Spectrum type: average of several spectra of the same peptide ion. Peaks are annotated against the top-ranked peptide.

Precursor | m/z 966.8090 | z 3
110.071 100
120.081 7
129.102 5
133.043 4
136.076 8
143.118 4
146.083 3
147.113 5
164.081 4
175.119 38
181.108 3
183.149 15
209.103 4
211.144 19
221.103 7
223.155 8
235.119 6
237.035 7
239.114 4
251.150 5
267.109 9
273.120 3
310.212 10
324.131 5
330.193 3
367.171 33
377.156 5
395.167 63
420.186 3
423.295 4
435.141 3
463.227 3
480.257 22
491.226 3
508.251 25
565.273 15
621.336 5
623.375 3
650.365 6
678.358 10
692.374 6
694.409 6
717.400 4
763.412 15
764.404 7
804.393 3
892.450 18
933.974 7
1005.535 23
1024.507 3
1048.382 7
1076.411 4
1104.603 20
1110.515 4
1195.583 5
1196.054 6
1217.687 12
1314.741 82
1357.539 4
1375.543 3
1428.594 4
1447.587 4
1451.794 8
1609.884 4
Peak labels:
- 110.071: imm(H)
- 120.081: imm(F)
- 133.043: imm(C(cam))
- 175.119: y1
- 181.108: internal-AH-CO
- 183.149: internal-PL-CO
- 209.103: internal-AH
- 211.144: internal-PL
- 223.155: internal-HI-CO
- 235.119: internal-HP
- 239.114: internal-EH-CO
- 251.150: internal-HI
- 267.109: internal-EH
- 273.120: y2-NH3
- 310.212: internal-PLV
- 324.131: internal-GEH
- 367.171: a4
- 377.156: b4-H2O
- 395.167: b4
- 420.186: y3-NH3
- 423.295: internal-PLVI
- 480.257: a5
- 491.226: y4-NH3
- 508.251: b5
- 565.273: b6
- 621.336: y5
- 623.375: internal-PLVIEA
- 650.365: a7
- 678.358: b7
- 692.374: y6
- 717.400: y13-H2O²⁺
- 763.412: y7
- 764.404: y7 M+1
- 892.450: y8
- 1005.535: y9
- 1104.603: y10
- 1217.687: y11
- 1314.741: y12
- 1451.794: y13
- 1609.884: y15
Best hit: AGEHIGIC[Hex]SVC[Carbamidomethyl]SAHPLVIEAALAFDR [99%]
PTMs: a hexose on C8 and carbamidomethylation on C11
Monoisotopic mass: 2897.4052 Da
Matched intensity: 85%
Backbone bonds with an ion: 15 of 25
Protein: D-tagatose-1,6-bisphosphate aldolase subunit GatZ (gatZ, P0C8J8)
Protein positions: 10-35

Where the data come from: The sample was taken from Escherichia coli. The data were collected using HCD fragmentation.